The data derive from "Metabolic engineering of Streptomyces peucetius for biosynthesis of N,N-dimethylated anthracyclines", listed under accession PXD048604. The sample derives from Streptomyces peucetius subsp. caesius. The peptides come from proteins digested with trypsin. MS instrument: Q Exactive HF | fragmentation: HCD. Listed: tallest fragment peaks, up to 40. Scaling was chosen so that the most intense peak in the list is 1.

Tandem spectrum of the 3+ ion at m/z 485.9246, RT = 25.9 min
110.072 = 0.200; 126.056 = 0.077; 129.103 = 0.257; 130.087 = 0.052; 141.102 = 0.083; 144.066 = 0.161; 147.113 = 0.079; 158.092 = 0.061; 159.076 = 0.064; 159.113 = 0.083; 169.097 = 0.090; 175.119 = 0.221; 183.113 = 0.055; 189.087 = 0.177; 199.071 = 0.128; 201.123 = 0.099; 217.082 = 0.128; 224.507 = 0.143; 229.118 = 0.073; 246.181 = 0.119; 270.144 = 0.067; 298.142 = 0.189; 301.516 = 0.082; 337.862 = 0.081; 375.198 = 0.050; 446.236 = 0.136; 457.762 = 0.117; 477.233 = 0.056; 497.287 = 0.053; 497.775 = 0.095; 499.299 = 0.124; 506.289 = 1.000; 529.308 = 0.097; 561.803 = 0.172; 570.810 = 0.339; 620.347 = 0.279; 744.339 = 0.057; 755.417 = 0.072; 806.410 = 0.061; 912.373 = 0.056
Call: DTVEPAASRPSLGR
Confidence in the match: highly likely
Theoretical neutral mass: 1454.7478 Da; Share of listed intensity explained: 65%; Bonds covered: 6 of 13; Precursor neutral mass: 1454.752 Da; Order taken from the database: D1-T2, A6-R9, P10-G13
Peak assignments:
110.072 = 0.200 none; 126.056 = 0.077 none; 129.103 = 0.257 none; 130.087 = 0.052 none; 141.102 = 0.083 int(PA-CO); 144.066 = 0.161 none; 147.113 = 0.079 none; 158.092 = 0.061 y1-NH3; 159.076 = 0.064 int(AS); 159.113 = 0.083 none; 169.097 = 0.090 int(PA); 175.119 = 0.221 y1; 183.113 = 0.055 int(TV-H2O); 189.087 = 0.177 a2; 199.071 = 0.128 b2-H2O; 201.123 = 0.099 int(TV); 217.082 = 0.128 b2; 224.507 = 0.143 none; 229.118 = 0.073 int(VE); 246.181 = 0.119 none; 270.144 = 0.067 none; 298.142 = 0.189 b3-H2O; 301.516 = 0.082 none; 337.862 = 0.081 none; 375.198 = 0.050 none; 446.236 = 0.136 none; 457.762 = 0.117 y9 2+; 477.233 = 0.056 none; 497.287 = 0.053 y10-H2O 2+; 497.775 = 0.095 y10-NH3 2+; 499.299 = 0.124 none; 506.289 = 1.000 y10 2+; 529.308 = 0.097 y5; 561.803 = 0.172 y11-H2O 2+; 570.810 = 0.339 y11 2+; 620.347 = 0.279 y12 2+; 744.339 = 0.057 none; 755.417 = 0.072 y7-NH3; 806.410 = 0.061 none; 912.373 = 0.056 none